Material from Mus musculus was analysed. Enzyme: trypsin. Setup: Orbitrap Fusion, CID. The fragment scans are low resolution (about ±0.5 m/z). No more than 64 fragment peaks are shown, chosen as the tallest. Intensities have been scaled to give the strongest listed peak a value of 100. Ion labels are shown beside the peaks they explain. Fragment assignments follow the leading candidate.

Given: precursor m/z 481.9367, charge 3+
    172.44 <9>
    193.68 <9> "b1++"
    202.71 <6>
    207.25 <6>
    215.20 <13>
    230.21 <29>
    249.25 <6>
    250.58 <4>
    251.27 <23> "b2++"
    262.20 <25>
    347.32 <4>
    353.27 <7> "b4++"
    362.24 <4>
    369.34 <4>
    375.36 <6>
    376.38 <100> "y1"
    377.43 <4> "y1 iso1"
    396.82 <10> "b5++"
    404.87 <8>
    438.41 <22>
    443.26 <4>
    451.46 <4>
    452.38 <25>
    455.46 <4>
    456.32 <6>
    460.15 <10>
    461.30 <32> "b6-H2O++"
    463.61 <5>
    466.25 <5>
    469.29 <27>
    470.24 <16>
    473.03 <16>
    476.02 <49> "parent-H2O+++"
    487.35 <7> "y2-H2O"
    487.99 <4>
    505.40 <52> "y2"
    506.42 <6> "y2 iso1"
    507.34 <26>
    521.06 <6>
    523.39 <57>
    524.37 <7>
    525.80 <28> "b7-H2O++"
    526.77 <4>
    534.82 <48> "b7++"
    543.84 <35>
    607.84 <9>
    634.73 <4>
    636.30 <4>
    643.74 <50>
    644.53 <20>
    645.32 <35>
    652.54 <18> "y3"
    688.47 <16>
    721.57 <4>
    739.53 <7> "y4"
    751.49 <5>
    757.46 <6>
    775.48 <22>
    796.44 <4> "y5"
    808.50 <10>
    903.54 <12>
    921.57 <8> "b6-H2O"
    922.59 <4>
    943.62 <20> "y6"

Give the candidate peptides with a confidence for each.
* (tmt)-RDFGSFEK(tmt), probability 90%

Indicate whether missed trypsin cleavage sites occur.
Total missed: 1 (after R1).

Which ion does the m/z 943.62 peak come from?
The peak at m/z 943.62 comes from y6, that is, the last 6 residues (FGSFEK), charge 1+.

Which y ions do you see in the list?
y1, y2, y3, y4, y5 and y6.